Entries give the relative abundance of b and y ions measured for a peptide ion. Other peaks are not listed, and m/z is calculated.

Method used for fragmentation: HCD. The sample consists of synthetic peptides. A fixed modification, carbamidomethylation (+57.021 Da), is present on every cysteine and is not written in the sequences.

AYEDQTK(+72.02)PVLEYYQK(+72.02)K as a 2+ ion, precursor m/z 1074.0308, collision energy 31
147.113 8 y1
235.108 16 b2
347.229 13 y2
364.150 4 b3
475.287 10 y3
479.177 4 b4
607.236 9 b5
620.335 1 y9 2+
638.351 13 y4
708.284 11 b6
720.393 4 y10 2+
801.414 13 y5
836.891 1 b13 2+
892.459 1 y13 2+
908.400 7 b7
930.457 20 y6
1005.452 1 b8
1038.512 1 y15 2+
1043.541 11 y7
1104.521 1 b9
1142.609 5 y8
1239.662 100 y9
1346.647 1 b11
1439.778 17 y10
1540.826 7 y11
1783.911 1 y13
1800.833 1 b14

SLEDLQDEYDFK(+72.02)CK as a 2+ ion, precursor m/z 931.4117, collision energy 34
147.113 11 y1
201.123 100 b2
330.166 17 b3
445.193 57 b4
558.277 9 b5
654.328 2 y4
1093.468 3 b9

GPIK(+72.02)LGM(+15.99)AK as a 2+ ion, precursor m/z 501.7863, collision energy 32
147.113 50 y1
155.081 100 b2
218.150 10 y2
268.166 13 b3
319.697 1 b6 2+
365.185 4 y3
368.207 5 y6 2+
393.215 1 b7 2+
422.207 46 y4
424.749 3 y7 2+
468.282 14 b4
473.276 13 y8 2+
535.291 56 y5
581.366 5 b5
638.387 1 b6
735.407 66 y6
848.491 28 y7
945.544 1 y8

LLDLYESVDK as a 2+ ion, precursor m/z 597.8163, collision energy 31
147.113 50 y1
227.175 42 b2
262.140 24 y2
342.202 60 b3
361.208 7 y3
448.240 31 y4
455.286 3 b4
484.732 3 y8 2+
577.283 20 y5
618.350 6 b5
740.346 45 y6
968.457 100 y8
1081.541 30 y9

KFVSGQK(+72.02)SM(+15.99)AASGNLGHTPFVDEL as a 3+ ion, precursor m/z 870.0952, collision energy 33
132.102 84 y1
261.145 28 y2
276.171 23 b2
375.239 91 b3
376.171 36 y3
424.237 31 b7 2+
462.271 27 b4
467.753 9 b8 2+
475.240 13 y4
519.293 18 b5
541.271 61 b9 2+
576.790 51 b10 2+
612.308 8 b11 2+
621.312 9 y11 2+
622.308 8 y5
647.351 48 b6
719.361 64 y6
797.898 26 b15 2+
820.409 11 y7
847.467 100 b7
894.939 45 b17 2+
934.499 67 b8
945.462 75 b18 2+
957.468 19 y8
1014.489 39 y9
1045.497 19 y19 2+
1067.523 93 b20 2+
1081.535 51 b9
1117.057 17 b21 2+
1127.573 19 y10
1152.572 58 b10
1167.057 13 y22 2+
1174.571 55 b22 2+
1223.609 60 b11
1239.092 19 b23 2+
1241.616 11 y11
1298.638 23 y12
1310.641 13 b12
1367.662 26 b13
1385.670 53 y13
1456.707 12 y14
1481.705 13 b14
1594.789 19 b15
1651.811 15 b16

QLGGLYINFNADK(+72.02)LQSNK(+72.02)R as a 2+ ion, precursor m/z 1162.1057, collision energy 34
175.119 63 y1
242.150 18 b2
356.193 16 b4
576.310 48 y4
704.369 29 y5
817.453 31 y6
1006.536 100 b9
1017.569 66 y7
1132.596 22 y8
1317.676 55 y10
1464.744 59 y11
1578.787 96 y12
1691.871 53 y13

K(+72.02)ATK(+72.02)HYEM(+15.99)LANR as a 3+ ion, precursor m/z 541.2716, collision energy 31
175.119 100 y1
187.108 6 b3 2+
272.160 44 b2
289.162 17 y2
355.695 20 b5 2+
360.199 40 y3
373.208 19 b3
375.184 7 y6 2+
437.227 16 b6 2+
456.716 13 y7 2+
473.283 30 y4
501.748 17 b7 2+
575.266 15 b8 2+
620.318 29 y5
625.303 18 y9 2+
675.827 64 y10 2+
710.383 23 b5
711.346 67 y11 2+
724.348 2 b11 2+
749.361 21 y6
873.446 3 b6
912.424 27 y7
1002.489 7 b7
1049.483 16 y8

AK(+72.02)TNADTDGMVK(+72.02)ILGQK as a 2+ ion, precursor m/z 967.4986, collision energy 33
147.113 22 y1
272.160 100 b2
275.171 9 y2
332.193 68 y3
373.208 33 b3
445.277 77 y4
487.251 11 b4
558.288 17 b5
558.361 49 y5
758.477 54 y6
857.545 28 y7
988.586 9 y8
1045.607 38 y9
1160.634 25 y10
1261.682 31 y11
1376.709 42 y12
1447.746 18 y13
1561.789 16 y14
1662.837 20 y15

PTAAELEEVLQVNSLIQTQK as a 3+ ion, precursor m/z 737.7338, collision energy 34
147.113 12 y1
199.108 7 b2
270.145 9 b3
275.171 7 y2
341.182 16 b4
376.219 35 y3
470.225 41 b5
504.278 32 y4
583.309 33 b6
617.362 40 y5
712.351 34 b7
730.446 20 y6
817.478 28 y7
841.394 100 b8
931.521 73 y8
940.462 69 b9
1030.589 42 y9
1053.546 15 b10
1057.571 3 y19 2+
1158.648 22 y10
1181.605 10 b11
1271.732 7 y11
1280.673 3 b12

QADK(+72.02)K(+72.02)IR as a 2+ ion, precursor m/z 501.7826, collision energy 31
175.119 100 y1
200.103 17 b2
288.203 78 y2
315.130 15 b3
344.721 14 y4 2+
402.235 7 y5 2+
488.319 75 y3
515.246 10 b4
688.435 29 y4
715.362 4 b5
803.462 42 y5
828.446 2 b6
874.499 15 y6